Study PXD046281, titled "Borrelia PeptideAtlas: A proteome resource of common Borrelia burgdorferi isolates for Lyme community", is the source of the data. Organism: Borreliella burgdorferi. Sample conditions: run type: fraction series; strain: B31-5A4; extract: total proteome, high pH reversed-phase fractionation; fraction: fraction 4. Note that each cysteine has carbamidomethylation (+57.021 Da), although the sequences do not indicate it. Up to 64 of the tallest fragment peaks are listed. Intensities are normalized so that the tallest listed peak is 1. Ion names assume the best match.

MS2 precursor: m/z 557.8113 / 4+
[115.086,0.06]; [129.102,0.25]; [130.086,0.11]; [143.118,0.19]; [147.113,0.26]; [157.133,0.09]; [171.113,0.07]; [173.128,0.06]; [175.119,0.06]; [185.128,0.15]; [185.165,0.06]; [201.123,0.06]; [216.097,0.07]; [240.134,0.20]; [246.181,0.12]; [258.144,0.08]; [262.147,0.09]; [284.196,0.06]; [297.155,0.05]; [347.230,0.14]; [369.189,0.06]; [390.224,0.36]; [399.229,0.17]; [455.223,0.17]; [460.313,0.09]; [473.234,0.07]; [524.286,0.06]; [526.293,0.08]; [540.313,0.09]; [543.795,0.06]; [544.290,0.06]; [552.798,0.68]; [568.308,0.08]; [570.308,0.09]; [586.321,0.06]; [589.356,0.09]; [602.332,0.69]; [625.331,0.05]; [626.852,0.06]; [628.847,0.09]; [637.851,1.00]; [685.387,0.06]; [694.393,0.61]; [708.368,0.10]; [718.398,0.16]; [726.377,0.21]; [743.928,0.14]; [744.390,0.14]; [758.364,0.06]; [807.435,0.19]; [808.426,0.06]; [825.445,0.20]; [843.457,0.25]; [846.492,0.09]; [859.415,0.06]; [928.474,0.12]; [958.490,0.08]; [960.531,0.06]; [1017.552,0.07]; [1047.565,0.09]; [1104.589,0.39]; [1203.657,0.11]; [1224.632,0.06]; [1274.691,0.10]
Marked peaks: nothing assigned
Candidate peptides: unknown
Measured neutral mass: 2227.216 Da